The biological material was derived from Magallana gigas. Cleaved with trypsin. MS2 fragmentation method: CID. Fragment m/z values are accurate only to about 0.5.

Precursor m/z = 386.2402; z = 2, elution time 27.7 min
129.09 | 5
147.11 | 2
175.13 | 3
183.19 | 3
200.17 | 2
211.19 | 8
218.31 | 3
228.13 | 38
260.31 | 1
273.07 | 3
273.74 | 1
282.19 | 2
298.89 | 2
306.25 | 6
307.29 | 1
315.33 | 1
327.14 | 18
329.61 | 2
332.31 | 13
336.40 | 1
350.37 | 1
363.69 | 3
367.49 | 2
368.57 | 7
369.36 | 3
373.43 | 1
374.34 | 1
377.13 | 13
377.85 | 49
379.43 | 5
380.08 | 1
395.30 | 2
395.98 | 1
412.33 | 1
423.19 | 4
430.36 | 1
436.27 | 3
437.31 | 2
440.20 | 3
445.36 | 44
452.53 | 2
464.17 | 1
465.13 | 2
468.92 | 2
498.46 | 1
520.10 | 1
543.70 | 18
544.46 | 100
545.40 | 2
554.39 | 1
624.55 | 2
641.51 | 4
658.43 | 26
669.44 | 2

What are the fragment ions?
  218.31 y2
  332.31 y3
  445.36 y4
  544.46 y5
  658.43 y6
  228.13 b2
  327.14 b3
  440.20 b4
  129.09 y1-H2O
  641.51 y6-NH3
  211.19 b2-NH3
  423.19 b4-NH3
  377.13 parent-H2O(2+)
  545.40 y5 M+1

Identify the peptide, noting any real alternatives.
INVLNAK - 99%

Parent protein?
Uncharacterized protein (A0A8W8M3B3), residues 105 to 111.

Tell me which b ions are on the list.
b2, b3 and b4.